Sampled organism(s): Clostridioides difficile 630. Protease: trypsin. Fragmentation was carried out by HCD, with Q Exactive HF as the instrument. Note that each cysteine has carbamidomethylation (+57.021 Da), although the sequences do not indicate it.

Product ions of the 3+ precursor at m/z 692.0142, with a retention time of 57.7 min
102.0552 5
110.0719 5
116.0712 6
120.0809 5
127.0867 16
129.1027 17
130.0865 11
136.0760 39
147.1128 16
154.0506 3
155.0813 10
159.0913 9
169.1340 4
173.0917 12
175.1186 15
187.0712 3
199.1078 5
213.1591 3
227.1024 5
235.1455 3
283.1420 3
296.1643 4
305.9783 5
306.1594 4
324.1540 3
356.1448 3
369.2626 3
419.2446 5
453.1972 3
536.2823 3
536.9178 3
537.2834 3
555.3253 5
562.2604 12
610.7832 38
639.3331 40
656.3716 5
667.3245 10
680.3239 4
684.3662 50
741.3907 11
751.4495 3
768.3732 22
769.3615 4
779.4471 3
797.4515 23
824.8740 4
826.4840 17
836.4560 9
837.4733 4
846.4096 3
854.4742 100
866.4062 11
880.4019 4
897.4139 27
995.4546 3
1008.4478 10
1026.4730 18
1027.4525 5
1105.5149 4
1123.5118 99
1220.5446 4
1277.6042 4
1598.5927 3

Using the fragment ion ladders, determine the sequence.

With a charge of 3+, the precursor at m/z 692.0142 amounts to 2073.021 Da as a neutral molecule.

Stepping through the y ions from the C-terminus, beginning from water plus a proton (19.018):
y1 175.1186: +156.1008 = R
y2 306.1594: +131.0408 = M
y3 419.2446: +113.0852 = L/I
y5 639.3331: +220.0885 = a gap (could be G + Y, in either order)
y6 768.3732: +129.0401 = E
y7 897.4139: +129.0407 = E
y8 1026.4730: +129.0591 = E
y9 1123.5118: +97.0388 = P
y11 1277.6042: +154.0924 = a gap (could be G + P, in either order)
Going from the last y ion to the whole peptide (MH+): 796.42 = an unresolved gap

Take a proton (1.007) as the start and read the b series from the N-terminus:
b2 213.1591: +212.1518 = a gap (could be L/I + V, in either order)
b3 369.2626: +156.1035 = R
b ion 555.3253: +186.0627 = a gap (could be W, or A + D, or E + G, in either order)
b ion 684.3662: +129.0409 = E
b ion 797.4515: +113.0853 = L/I
b ion 854.4742: +57.0227 = G

From b 854.4742, y 1123.5118 and the neutral mass: 97.05 = P

Combined: [gap 212.1518]R[gap 186.0627]ELGPPEEE[gap 220.0885]LMR. These steps give only the mass of each gap. Mass does not tell L from I, so L stands for either.

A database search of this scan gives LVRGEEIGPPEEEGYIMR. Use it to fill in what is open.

LV weighs 212.152, for the gap of 212.1518.
GE weighs 186.064, for the gap of 186.0627.
GY weighs 220.085, for the gap of 220.0885.
Peptide mass: 2073.020 Da (calculated).

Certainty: near certain
Fragment assignments:
854.4742  b8
1123.5118  y9
684.3662  b6
639.3331  y5
136.0760  Imm-Y
610.7832  y10++
897.4139  y7
797.4515  b7
768.3732  y6
1026.4730  y8
826.4840  a8
127.0867  internal-GP-CO
175.1186  y1
562.2604  y9++
1008.4478  y8-H2O
155.0813  internal-GP
836.4560  b8-H2O
656.3716  a6
419.2446  y3
102.0552  Imm-E
555.3253  b5
227.1024  internal-PE
199.1078  internal-PE-CO
824.8740  y14++
1220.5446  y10
880.4019  y7-NH3
306.1594  y2
1277.6042  y11
1105.5149  y9-H2O
369.2626  b3
779.4471  b7-H2O
453.1972  internal-PPEE
356.1448  internal-PEE
187.0712  internal-GE
324.1540  internal-PPE
213.1591  b2
283.1420  y4-NH3++